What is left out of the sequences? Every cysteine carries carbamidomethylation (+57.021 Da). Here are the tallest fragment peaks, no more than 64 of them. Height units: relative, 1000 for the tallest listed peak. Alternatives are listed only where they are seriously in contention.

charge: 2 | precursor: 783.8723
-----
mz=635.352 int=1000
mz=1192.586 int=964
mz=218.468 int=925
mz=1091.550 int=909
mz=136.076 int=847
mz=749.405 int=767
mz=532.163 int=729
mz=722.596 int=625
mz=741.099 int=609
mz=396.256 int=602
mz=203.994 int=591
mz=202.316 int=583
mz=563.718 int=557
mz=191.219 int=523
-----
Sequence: TSGETGGEVNPYSIR - 90%
Precursor error: -1.4 ppm
Share of listed intensity explained: 44%
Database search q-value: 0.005
Organism: Aspergillus fumigatus
Neutral mass: 1565.730 Da
Order not fixed by the main ion series: T1-E4, G6-V9, P11-R15
Matched peaks: y5 (635.35), y6 (749.41), y10 (1091.55), y11 (1192.59), immonium Y (136.08)

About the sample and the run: Organism of origin: Aspergillus fumigatus CEA10. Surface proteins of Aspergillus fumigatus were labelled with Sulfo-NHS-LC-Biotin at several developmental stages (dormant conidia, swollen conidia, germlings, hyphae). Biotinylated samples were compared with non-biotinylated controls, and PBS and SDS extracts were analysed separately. The sample: strain: CEA10; extract: SDS buffer extract. The protease used was trypsin. The spectra were recorded on Q Exactive HF.